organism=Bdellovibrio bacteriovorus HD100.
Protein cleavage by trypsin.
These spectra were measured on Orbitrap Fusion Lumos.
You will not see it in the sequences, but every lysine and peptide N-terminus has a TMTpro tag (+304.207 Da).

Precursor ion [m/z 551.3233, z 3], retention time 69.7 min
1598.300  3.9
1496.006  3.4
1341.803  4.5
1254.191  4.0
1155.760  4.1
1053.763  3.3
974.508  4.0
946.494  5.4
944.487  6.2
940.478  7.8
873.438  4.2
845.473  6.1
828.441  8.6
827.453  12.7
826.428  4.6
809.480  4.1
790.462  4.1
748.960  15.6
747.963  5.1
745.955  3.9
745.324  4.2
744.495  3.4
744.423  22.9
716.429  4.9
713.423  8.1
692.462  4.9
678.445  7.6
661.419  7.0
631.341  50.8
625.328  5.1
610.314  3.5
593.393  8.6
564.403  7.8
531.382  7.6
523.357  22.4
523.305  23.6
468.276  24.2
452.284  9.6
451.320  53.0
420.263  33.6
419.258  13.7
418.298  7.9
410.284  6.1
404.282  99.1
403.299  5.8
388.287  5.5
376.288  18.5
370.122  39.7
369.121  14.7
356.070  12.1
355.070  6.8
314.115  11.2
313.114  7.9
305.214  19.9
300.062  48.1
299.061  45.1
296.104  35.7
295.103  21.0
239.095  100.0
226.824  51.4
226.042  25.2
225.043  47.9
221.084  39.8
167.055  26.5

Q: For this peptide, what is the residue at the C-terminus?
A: The residue is lysine (K).

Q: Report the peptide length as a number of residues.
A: Its length is 8 residues.

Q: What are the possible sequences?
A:
1. YYLTENLK, very high

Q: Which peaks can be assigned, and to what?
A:
y1	451.32
b2	631.34
b1	468.28
b3	744.42
whole tag	305.21
b4-H2O	827.45
y2	564.40
y3	678.45
y3-NH3	661.42
b4	845.47
a3	716.43
y4-NH3	790.46
b5	974.51

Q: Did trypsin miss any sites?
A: Count: 0.